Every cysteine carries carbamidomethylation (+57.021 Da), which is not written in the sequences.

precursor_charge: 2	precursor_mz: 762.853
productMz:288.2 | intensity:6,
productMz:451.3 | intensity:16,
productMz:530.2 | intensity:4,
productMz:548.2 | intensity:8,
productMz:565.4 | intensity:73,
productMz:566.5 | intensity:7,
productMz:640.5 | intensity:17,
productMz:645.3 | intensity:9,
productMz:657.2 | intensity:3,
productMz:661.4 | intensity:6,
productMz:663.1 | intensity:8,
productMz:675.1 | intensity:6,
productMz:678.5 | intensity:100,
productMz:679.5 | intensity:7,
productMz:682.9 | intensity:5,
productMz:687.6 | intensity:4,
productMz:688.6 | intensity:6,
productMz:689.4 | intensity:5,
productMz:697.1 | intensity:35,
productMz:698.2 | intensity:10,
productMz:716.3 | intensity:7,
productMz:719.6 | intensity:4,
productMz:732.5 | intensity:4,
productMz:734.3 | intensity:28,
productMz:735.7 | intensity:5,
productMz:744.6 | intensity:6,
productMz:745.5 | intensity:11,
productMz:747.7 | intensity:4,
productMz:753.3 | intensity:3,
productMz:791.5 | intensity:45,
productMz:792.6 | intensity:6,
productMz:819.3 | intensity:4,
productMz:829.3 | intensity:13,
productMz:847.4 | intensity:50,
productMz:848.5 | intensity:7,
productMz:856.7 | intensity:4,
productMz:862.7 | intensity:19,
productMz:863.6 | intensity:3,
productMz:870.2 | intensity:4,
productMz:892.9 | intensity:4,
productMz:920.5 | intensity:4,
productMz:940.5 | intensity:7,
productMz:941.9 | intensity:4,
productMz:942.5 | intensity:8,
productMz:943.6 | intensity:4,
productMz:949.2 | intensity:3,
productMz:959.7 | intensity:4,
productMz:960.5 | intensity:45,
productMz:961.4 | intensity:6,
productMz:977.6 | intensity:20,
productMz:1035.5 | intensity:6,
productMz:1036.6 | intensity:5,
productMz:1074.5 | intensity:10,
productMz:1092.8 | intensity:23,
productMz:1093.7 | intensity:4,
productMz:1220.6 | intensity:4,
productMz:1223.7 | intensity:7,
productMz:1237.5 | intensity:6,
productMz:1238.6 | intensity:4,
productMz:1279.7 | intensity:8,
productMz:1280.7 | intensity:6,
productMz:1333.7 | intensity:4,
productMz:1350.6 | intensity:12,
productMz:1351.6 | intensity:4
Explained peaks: 288.2 y2 | 451.3 y3 | 565.4 y4 | 678.5 y5 | 791.5 y6 | 862.7 y7 | 977.6 y8 | 1092.8 y9 | 1223.7 y10 | 548.2 b5 | 663.1 b6 | 734.3 b7 | 847.4 b8 | 960.5 b9 | 1074.5 b10 | 1237.5 b11 | 1350.6 b12 | 661.4 y5-NH3 | 959.7 y8-H2O | 530.2 b5-H2O | 645.3 b6-H2O | 716.3 b7-H2O | 829.3 b8-H2O | 942.5 b9-H2O | 1220.6 b11-NH3 | 566.5 y4 M+1 | 679.5 y5 M+1 | 792.6 y6 M+1 | 848.5 b8 M+1 | 863.6 y7 M+1 | 943.6 b9-H2O M+1 | 961.4 b9 M+1 | 1093.7 y9 M+1 | 1238.6 b11 M+1 | 1351.6 b12 M+1
Ranked matches:
  GDEMDDAIINYIR, 99%
Elemental formula: C64H101N17O24S
Bond coverage: 10 of 12
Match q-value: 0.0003
Observed mass: 1523.691 Da
Specificity: one end was not made by the enzyme
Residues whose order the peaks leave open: G1-E3

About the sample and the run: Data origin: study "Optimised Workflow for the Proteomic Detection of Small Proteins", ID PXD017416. Species of origin: Bacillus subtilis subsp. subtilis str. 168. Experimental condition: strain: 168 trp+; material: cells (intracellular proteins); extract: Arg-C digest; method: LTQ Orbitrap Elite, CID. Dissociation method: CID. Fragment tolerance: 0.5 m/z.